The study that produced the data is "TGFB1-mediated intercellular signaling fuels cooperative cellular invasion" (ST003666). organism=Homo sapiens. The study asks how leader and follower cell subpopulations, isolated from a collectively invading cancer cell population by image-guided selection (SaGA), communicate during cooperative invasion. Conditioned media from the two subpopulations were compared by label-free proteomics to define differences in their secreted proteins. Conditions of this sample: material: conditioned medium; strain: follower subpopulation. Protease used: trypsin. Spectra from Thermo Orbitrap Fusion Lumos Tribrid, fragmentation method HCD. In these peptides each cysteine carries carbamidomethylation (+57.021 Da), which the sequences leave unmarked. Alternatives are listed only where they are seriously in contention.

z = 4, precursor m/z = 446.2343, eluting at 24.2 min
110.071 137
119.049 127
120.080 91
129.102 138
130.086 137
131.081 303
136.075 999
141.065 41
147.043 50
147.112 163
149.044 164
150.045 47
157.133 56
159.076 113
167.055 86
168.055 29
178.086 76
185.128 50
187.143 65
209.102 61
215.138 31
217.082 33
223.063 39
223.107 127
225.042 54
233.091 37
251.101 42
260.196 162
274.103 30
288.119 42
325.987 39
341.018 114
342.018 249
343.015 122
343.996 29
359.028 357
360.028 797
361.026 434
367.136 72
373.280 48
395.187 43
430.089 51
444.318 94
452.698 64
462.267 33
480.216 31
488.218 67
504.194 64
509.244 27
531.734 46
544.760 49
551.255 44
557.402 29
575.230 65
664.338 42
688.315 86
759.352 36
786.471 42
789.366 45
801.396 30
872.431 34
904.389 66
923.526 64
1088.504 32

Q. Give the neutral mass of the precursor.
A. 1780.908 Da, from (m/z − 1.00728) × 4.

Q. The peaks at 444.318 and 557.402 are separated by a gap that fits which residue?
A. gap=113.084; residue=leucine or isoleucine (L/I); residue mass=113.084

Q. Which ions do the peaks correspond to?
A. 110.071 = immonium H, 129.102 = y1-H2O, 130.086 = y1-NH3, 136.075 = immonium Y, 147.112 = y1, 187.143 = y3(2+), 223.107 = a2, 233.091 = b2-H2O, 251.101 = b2, 260.196 = y2, 274.103 = internal SAD, 288.119 = internal ADT, 367.136 = internal HND, 373.280 = y3, 444.318 = y4, 462.267 = y8(2+), 480.216 = internal HNDI, 504.194 = internal HHND, 557.402 = y5, 786.471 = y7, 923.526 = y8

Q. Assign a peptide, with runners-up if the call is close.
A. {"YSADTLAHHNDIALLK": 0.99}

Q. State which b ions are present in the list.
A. b2.

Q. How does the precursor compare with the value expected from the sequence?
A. Referenced to the computed m/z of 446.2350, the error is -1.5 ppm.

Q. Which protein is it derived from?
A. Urokinase-type plasminogen activator (PLAU, P00749), residues 265 to 280.

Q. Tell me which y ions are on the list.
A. y1, y2, y3, y4, y5, y7 and y8.